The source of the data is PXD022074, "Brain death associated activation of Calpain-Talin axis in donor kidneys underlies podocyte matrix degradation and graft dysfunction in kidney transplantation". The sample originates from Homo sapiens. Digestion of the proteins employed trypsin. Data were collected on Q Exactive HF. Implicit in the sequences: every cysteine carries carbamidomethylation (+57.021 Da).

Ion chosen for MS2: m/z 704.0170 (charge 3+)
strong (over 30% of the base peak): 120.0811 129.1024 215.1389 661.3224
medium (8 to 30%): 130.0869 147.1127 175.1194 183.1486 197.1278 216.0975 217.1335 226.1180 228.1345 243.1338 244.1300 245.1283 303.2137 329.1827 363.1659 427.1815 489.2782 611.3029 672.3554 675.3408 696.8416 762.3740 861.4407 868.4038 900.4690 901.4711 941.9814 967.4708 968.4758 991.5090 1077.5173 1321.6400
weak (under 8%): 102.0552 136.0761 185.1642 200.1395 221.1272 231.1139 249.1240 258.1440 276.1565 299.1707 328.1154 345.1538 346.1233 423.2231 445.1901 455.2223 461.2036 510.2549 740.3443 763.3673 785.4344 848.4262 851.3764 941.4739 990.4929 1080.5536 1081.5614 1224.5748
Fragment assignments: 175.12 (y1), 303.21 (y2), 489.28 (y4), 675.34 (y6), 762.37 (y7), 861.44 (y8), 990.49 (y9), 1077.52 (y10), 1224.57 (y11), 1321.64 (y12), 661.32 (y12²⁺), 696.84 (y13²⁺), 243.13 (b2), 968.48 (b18²⁺), 102.06 (a1), 215.14 (a2), 200.14 (NL-CO internal), 216.10 (TN internal), 217.13 (PF-CO internal), 221.13 (FT-CO internal), 228.13 (NL internal), 231.11 (FT-H2O internal), 245.13 (PF internal), 249.12 (FT internal), 258.14 (EK internal), 299.17 (NLA internal), 329.18 (TNL internal), 345.15 (FTN-H2O internal), 363.17 (FTN internal), 461.20 (PFSE internal), 120.08 (immonium F)
Ranked matches:
  EIFTNLAPFSEVSADGEKR (99%)
Modifications: none | Theoretical neutral mass: 2109.0378 Da | Error: -4.1 ppm | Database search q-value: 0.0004 | Stretches of unproven order: E1-I2, F3-L6, A14-D15, G16-E17